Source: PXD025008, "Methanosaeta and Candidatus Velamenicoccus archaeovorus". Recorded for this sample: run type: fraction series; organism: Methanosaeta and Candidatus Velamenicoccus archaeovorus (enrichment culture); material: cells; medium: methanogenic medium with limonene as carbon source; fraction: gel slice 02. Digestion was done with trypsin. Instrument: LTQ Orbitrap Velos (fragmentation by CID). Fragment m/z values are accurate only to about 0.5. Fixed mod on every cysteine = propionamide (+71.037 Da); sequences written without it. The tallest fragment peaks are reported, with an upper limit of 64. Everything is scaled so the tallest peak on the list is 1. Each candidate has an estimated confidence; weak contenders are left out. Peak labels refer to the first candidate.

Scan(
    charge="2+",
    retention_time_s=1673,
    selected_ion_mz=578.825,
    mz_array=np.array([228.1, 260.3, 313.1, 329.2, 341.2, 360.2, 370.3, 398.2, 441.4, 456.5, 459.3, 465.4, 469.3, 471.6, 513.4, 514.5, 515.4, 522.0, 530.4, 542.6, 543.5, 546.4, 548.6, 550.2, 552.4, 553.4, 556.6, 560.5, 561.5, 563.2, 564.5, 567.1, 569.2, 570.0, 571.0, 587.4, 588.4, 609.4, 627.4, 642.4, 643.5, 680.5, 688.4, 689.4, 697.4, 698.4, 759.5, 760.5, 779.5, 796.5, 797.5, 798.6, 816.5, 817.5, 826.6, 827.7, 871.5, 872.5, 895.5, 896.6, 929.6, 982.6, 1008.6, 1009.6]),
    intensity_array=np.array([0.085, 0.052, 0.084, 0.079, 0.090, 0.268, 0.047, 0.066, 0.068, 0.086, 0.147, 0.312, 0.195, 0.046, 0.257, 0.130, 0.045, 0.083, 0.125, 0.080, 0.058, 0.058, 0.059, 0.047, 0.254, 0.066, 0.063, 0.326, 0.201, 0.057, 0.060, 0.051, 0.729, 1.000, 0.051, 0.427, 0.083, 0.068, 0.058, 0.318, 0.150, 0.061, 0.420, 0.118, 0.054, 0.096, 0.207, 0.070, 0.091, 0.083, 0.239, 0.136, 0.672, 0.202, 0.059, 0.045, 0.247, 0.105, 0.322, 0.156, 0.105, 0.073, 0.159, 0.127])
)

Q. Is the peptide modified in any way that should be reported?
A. No modifications to list.

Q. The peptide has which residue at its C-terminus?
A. The residue is arginine (R).

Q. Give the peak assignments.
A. y3 = 360.2, y4 = 459.3, y5 = 530.4, y6 = 587.4, y7 = 688.4, y8 = 759.5, y9 = 816.5, y10 = 929.6, y10²⁺ = 465.4, b3 = 228.1, b4 = 341.2, b5 = 398.2, b6 = 469.3, b8 = 627.4, b9 = 698.4, b10 = 797.5, b12 = 982.6, y5-NH3 = 513.4, y10-H2O²⁺ = 456.5, b7-H2O = 552.4, b8-H2O = 609.4, b9-H2O = 680.5, b10-H2O = 779.5, a5 = 370.3, a11 = 826.6, prec-H2O²⁺ = 570.0, b7-H2O 13C = 553.4, y6 13C = 588.4, y7 13C = 689.4, y8 13C = 760.5, b10 13C = 798.6, y9 13C = 817.5

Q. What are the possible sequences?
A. AGVLGATGAVGQR
Probability correct: 99%

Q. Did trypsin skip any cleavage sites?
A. None.